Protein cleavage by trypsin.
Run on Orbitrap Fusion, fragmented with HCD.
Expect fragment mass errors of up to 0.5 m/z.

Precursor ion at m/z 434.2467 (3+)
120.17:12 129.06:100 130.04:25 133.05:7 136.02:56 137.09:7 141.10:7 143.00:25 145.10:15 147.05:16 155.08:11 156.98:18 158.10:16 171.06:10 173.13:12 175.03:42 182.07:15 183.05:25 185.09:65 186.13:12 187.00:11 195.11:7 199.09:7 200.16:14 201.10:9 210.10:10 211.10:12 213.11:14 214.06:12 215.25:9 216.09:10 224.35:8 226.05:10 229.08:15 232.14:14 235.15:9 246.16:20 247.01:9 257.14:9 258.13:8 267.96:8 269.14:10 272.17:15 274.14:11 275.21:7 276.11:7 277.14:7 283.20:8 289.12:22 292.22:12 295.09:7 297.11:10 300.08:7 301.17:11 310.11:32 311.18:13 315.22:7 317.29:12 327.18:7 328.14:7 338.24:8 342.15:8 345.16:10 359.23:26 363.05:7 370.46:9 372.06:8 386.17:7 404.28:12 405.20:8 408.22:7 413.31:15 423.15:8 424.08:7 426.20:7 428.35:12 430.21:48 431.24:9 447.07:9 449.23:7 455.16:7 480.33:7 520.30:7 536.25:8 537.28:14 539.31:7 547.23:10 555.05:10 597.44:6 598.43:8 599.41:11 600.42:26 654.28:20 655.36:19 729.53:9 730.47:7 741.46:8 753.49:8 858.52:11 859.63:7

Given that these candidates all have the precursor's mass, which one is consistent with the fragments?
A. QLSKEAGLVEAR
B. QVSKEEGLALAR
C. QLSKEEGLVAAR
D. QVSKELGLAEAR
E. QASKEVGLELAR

Candidate B: QVSKEEGLALAR. Number of matched b and y ions: 4 for A, 12 for B, 5 for C, 9 for D and 6 for E.

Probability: 99%
Peak assignments: y(1) = 175.03, a(2) = 200.16, b(2)-H2O = 210.10, b(2)-NH3 = 211.10, y(2) = 246.16, b(3)-H2O = 297.11, b(3) = 315.22, y(3) = 359.23, b(4)-NH3 = 426.20, y(4) = 430.21, y(4) 13C = 431.24, y(10)++ = 537.28, y(6) = 600.42, y(7) = 729.53, y(8) = 858.52, y(8) 13C = 859.63